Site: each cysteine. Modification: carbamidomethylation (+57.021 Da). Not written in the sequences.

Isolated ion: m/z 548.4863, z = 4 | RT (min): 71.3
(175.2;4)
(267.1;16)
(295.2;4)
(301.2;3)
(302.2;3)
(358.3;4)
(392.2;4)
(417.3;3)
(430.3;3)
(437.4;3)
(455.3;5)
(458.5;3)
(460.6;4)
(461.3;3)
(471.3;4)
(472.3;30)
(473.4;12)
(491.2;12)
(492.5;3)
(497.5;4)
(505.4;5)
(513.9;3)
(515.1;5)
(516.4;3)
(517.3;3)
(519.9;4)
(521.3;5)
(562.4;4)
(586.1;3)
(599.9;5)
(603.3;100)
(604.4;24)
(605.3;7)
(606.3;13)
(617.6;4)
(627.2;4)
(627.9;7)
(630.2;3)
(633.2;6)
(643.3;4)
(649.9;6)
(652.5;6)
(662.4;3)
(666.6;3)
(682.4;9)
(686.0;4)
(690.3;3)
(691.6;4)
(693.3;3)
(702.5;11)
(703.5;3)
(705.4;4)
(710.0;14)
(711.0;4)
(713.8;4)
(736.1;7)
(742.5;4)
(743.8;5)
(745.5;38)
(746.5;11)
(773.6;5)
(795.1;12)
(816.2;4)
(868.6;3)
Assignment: FFEHFGDLSNADAVMNNPK and a calcium ion in place of two protons (+37.947 Da), position not fixed by the fragments, 90%
Annotation: a2 267.1, b2 295.2, y3 358.3, y4 472.3, y4 M+1 473.4, y5 603.3, y5 M+1 604.4, y18^3+ 682.4, y6 702.5, y6 M+1 703.5, b12^2+ 710.0, b13^2+ 745.5, b14^2+ 795.1

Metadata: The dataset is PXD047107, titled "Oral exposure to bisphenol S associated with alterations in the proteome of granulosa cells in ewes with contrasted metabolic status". Species of origin: Ovis aries. Conditions of this sample: strain: Ile-de-France; material: granulosa cells from preovulatory follicles; fraction: gel band 4. Digestion was done with trypsin. What were the spectra measured on? LTQ Orbitrap Velos. Fragment tolerance: 0.5 m/z.